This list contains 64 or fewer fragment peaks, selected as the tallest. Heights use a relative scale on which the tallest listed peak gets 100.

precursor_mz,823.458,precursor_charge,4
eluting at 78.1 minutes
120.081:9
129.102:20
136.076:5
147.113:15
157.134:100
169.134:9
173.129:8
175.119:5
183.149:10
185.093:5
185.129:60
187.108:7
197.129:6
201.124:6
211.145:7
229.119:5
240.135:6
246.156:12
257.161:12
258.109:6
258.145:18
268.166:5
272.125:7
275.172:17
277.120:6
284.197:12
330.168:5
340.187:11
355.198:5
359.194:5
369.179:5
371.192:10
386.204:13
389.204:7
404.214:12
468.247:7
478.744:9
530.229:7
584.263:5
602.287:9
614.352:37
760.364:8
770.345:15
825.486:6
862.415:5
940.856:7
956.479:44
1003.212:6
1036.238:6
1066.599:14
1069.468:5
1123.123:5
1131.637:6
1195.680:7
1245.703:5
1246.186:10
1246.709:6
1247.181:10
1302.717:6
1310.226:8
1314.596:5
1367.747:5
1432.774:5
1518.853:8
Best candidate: AIVSTTVETKEPEKEIRPALELLEPIEQK
Match probability: 0.90
Close rivals: none
Chemical formula: C146H248N36O49
Monoisotopic mass: 3289.8021 Da
Species: Homo sapiens
Neutral mass: 3289.803 Da
Stretches of unproven order: A1-I2, S4-V7, T9-E11, P12-E24, P25-I26
Fragment assignments: y1-H2O = 129.102, y1 = 147.113, a2 = 157.134, int TV-CO = 173.129, int PI-CO = 183.149, b2 = 185.129, int VS = 187.108, int TV = 201.124, int PI = 211.145, int VE = 229.119, y2-H2O = 257.161, int EQ = 258.109, y2-NH3 = 258.145, y2 = 275.172, b3 = 284.197, int TVE = 330.168, int LEP = 340.187, int KEP = 355.198, int ETK = 359.194, int IEQ = 371.192, y3-H2O = 386.204, int VSTT = 389.204, y3 = 404.214, int PIEQ = 468.247, y5 = 614.352, y26 3+ = 1003.212, y27 3+ = 1036.238, y18 2+ = 1066.599, y21 2+ = 1245.703, y22 2+ = 1310.226, y13-NH3 = 1518.853

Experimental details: In terms of species, the sample is from Homo sapiens. Ion dissociation was performed by HCD.